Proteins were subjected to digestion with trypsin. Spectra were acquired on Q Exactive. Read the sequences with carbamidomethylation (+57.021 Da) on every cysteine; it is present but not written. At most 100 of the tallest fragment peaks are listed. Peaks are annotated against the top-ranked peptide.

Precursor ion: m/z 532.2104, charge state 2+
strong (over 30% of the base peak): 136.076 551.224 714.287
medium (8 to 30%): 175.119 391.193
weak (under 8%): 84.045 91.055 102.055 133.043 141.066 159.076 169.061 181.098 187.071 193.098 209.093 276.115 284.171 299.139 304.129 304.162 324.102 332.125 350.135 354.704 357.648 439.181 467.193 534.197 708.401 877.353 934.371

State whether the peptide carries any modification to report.
No modifications to list.

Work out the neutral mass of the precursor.
1062.406 Da. Working: subtract the proton mass 1.00728 from the m/z, then multiply by 2.

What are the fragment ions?
175.12 (y1); 304.16 (y2); 391.19 (y3); 551.22 (y4); 276.12 (y4^2); 714.29 (y5); 357.65 (y5^2); 877.35 (y6); 439.18 (y6^2); 934.37 (y7); 187.07 (b2); 350.14 (b3); 534.20 (y4-NH3); 169.06 (b2-H2O); 332.13 (b3-H2O); 102.06 (a1); 159.08 (a2); 324.10 (YC internal); 84.05 (imm. E-H2O); 133.04 (imm. C(cam)); 136.08 (imm. Y)

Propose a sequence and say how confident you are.
EGYYCSER (99%)

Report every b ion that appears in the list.
b2 and b3.

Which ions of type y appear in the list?
y1, y2, y3, y4, y5, y6 and y7.

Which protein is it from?
Hsp20/alpha crystallin family protein (EHO51_08960, A0A3G8M7R9, Methylocystis rosea), residues 109 to 116.

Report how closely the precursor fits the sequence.
That is an error of -1.3 ppm, since the calculated m/z is 532.2111.